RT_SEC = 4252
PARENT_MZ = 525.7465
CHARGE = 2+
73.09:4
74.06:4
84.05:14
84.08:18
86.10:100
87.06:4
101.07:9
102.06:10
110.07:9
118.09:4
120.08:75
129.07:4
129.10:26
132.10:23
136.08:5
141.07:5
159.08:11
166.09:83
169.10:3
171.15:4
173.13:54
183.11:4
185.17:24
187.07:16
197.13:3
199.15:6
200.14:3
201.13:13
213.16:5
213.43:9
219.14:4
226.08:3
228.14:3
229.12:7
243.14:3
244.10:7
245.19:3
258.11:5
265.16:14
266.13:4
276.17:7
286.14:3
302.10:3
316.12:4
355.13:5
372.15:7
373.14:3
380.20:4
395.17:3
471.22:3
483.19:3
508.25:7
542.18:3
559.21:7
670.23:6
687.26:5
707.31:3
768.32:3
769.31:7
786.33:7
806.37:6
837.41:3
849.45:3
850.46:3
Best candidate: GEENEQVVF [high]
Share of listed intensity explained: 42%
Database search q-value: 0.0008
Precursor neutral mass: 1049.478 Da
Interpreted peaks: 84.05 is immonium E-H2O | 87.06 is immonium N | 101.07 is immonium Q | 102.06 is immonium E | 120.08 is immonium F | 159.08 is a2 | 166.09 is y1 | 187.07 is b2 | 265.16 is y2 | 316.12 is b3 | 355.13 is EEN-H2O internal | 372.15 is NEQ internal | 373.14 is EEN internal | 471.22 is NEQV internal | 542.18 is b5-NH3 | 559.21 is b5 | 670.23 is b6-NH3 | 687.26 is b6 | 768.32 is b7-H2O | 769.31 is b7-NH3 | 786.33 is b7

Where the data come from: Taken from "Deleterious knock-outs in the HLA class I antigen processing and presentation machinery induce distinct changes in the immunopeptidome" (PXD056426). The sample was obtained from Homo sapiens. Conditions of this sample: strain: HAP1; material: cultured cells; extract: HLA class I immunopeptides (W6/32 immunoprecipitation). Protease digestion: not performed. Instrument used: Q Exactive HF. Fragmentation used: HCD.